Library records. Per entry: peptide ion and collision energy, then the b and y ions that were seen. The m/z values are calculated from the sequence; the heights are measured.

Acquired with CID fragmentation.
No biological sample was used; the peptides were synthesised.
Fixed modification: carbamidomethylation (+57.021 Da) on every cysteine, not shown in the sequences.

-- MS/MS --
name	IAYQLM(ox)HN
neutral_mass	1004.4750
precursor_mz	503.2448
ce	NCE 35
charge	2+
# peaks
- 185.128,160 b2
- 270.120,60 y2
- 348.192,70 b3
- 411.184,1000 y6++
- 417.155,100 y3
- 437.218,430 b7++
- 446.703,230 y7++
- 476.250,150 b4
- 530.239,240 y4
- 589.334,50 b5
- 658.298,170 y5
- 736.370,40 b6
- 821.361,570 y6
- 873.429,50 b7
- 892.398,120 y7

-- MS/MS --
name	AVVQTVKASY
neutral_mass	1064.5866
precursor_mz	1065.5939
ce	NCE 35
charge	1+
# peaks
- 398.240,20 b4
- 468.245,210 y4
- 499.287,100 b5
- 567.314,80 y5
- 598.356,220 b6
- 668.361,80 y6
- 726.451,60 b7
- 796.420,50 y7
- 797.488,1000 b8
- 884.520,550 b9
- 895.488,70 y8

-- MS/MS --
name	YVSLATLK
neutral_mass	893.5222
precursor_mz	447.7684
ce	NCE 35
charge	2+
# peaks
- 263.139,320 b2
- 350.171,20 b3
- 361.245,10 y3
- 432.282,30 y4
- 545.366,20 y5
- 632.398,1000 y6
- 731.466,20 y7

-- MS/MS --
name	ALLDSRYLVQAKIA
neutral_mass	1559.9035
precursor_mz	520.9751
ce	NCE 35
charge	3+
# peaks
- 185.128,77 b2
- 203.139,44 y2
- 265.668,11 y5++
- 298.213,33 b3
- 315.203,33 y6++
- 331.234,11 y3
- 402.271,66 y4
- 410.222,33 b7++
- 413.239,33 b4
- 453.276,77 y8++
- 466.764,110 b8++
- 500.271,22 b5
- 530.330,121 y5
- 531.327,44 y9++
- 574.843,66 y10++
- 580.327,55 b10++
- 615.846,22 b11++
- 629.398,132 y6
- 632.356,253 y11++
- 656.373,11 b6
- 679.893,253 b12++
- 688.898,1000 y12++
- 736.435,253 b13++
- 742.482,11 y7
- 745.440,22 y13++
- 819.436,33 b7
- 932.520,44 b8
- 1031.588,22 b9

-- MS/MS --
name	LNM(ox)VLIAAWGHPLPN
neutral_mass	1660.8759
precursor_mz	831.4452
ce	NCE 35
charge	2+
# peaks
- 343.198,20 y3
- 375.170,60 b3
- 440.250,120 y4
- 446.227,20 y8++
- 474.238,140 b4
- 577.309,100 y5
- 587.322,200 b5
- 594.830,20 y11++
- 611.824,30 b11++
- 634.331,650 y6
- 644.364,30 y12++
- 660.350,30 b12++
- 700.406,370 b6
- 716.892,150 b13++
- 717.882,140 y13++
- 765.419,250 b14++
- 771.443,370 b7
- 774.903,130 y14++
- 820.410,390 y7
- 842.480,150 b8
- 891.447,760 y8
- 962.484,1000 y9
- 1028.560,460 b9
- 1075.568,540 y10
- 1085.581,110 b10
- 1188.652,300 y11
- 1222.640,200 b11
- 1287.721,100 y12
- 1319.693,20 b12
- 1432.777,560 b13
- 1434.756,60 y13

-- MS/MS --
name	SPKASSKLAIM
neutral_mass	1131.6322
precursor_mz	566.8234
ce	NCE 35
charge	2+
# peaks
- 185.092,60 b2
- 263.142,80 y2
- 313.187,80 b3
- 334.180,10 y3
- 343.695,10 b7++
- 384.224,100 b4
- 400.237,140 b8++
- 410.733,20 y8++
- 435.756,220 b9++
- 447.264,10 y4
- 471.256,70 b5
- 474.781,670 y9++
- 492.298,1000 b10++
- 523.307,60 y10++
- 558.288,270 b6
- 575.359,30 y5
- 662.391,40 y6
- 686.383,80 b7
- 749.423,120 y7
- 799.467,160 b8
- 820.460,150 y8
- 870.504,140 b9
- 948.555,40 y9
- 983.588,40 b10

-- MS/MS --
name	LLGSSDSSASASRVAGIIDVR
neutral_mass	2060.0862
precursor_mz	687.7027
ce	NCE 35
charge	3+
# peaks
- 227.175,40 b2
- 274.187,70 y2
- 371.229,10 b4
- 502.298,20 y4
- 543.325,20 y10++
- 573.288,20 b6
- 578.844,20 y11++
- 610.299,20 b13++
- 615.382,20 y5
- 622.359,40 y12++
- 657.878,50 y13++
- 659.833,130 b14++
- 660.320,110 b7
- 672.404,70 y6
- 701.394,30 y14++
- 743.441,40 y7
- 744.910,30 y15++
- 747.352,20 b8
- 780.405,40 b17++
- 802.424,70 y16++
- 836.947,20 b18++
- 842.509,10 y8
- 845.940,80 y17++
- 889.456,70 y18++
- 894.460,120 b19++
- 917.966,1000 y19++
- 974.508,20 y20++

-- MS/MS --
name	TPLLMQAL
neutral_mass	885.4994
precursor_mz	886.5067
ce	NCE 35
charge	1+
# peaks
- 312.192,90 b3
- 331.198,50 y3
- 425.276,210 b4
- 462.238,80 y4
- 556.316,310 b5
- 575.322,70 y5
- 684.375,540 b6
- 755.412,1000 b7
- 785.459,20 y7

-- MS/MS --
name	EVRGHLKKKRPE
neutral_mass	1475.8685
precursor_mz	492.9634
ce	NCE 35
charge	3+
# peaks
- 245.113,20 y2
- 290.154,70 b5++
- 329.206,30 y5++
- 346.696,30 b6++
- 385.219,50 b3
- 393.253,160 y6++
- 401.214,120 y3
- 410.743,210 b7++
- 442.241,40 b4
- 449.795,1000 y7++
- 474.791,320 b8++
- 529.309,280 y4
- 538.838,30 b9++
- 546.835,20 y9++
- 579.300,220 b5
- 616.889,70 b10++
- 657.404,380 y5
- 665.415,40 b11++
- 674.420,40 y11++
- 692.384,230 b6
- 785.499,110 y6
- 820.479,50 b7

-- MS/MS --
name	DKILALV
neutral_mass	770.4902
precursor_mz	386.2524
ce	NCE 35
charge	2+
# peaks
- 118.086,140 y1
- 231.170,140 y2
- 244.129,60 b2
- 302.207,250 y3
- 327.713,110 b6++
- 328.739,30 y6++
- 357.213,40 b3
- 415.292,40 y4
- 470.297,380 b4
- 528.376,150 y5
- 541.334,230 b5
- 654.419,1000 b6

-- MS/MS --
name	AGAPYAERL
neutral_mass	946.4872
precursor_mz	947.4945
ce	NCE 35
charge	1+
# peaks
- 288.203,177 y2
- 460.219,177 b5
- 488.283,59 y4
- 531.256,177 b6
- 660.299,235 b7
- 748.399,294 y6
- 816.400,1000 b8
- 819.436,177 y7

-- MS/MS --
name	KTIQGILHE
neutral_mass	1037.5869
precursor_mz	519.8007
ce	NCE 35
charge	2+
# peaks
- 230.150,50 b2
- 256.147,20 y4++
- 264.661,30 b5++
- 285.119,380 y2
- 343.234,60 b3
- 398.203,240 y3
- 405.229,20 y7++
- 446.274,1000 b8++
- 455.753,330 y8++
- 471.293,50 b4
- 511.287,920 y4
- 528.314,10 b5
- 568.309,350 y5
- 641.398,180 b6
- 696.367,90 y6
- 754.482,640 b7
- 809.452,320 y7
- 891.541,60 b8
- 910.499,560 y8

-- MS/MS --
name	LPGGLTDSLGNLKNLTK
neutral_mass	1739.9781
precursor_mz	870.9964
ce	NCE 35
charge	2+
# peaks
- 248.160,20 y2
- 325.187,90 b4
- 361.245,60 y3
- 438.271,70 b5
- 444.269,20 y8++
- 475.287,160 y4
- 539.319,30 b6
- 544.327,30 y10++
- 601.841,20 y11++
- 603.382,110 y5
- 633.856,10 b13++
- 652.364,50 y12++
- 654.346,300 b7
- 690.878,40 b14++
- 708.906,20 y13++
- 716.466,100 y6
- 737.417,150 y14++
- 741.378,130 b8
- 747.420,70 b15++
- 765.928,780 y15++
- 797.944,80 b16++
- 814.454,1000 y16++
- 830.509,80 y7
- 854.462,150 b9
- 887.531,290 y8
- 911.483,30 b10
- 1000.615,120 y9
- 1025.526,100 b11
- 1087.647,540 y10
- 1138.610,140 b12
- 1202.674,180 y11
- 1266.705,110 b13
- 1303.722,290 y12
- 1380.748,40 b14
- 1416.806,30 y13
- 1473.827,20 y14
- 1493.832,110 b15
- 1530.849,110 y15
- 1594.880,30 b16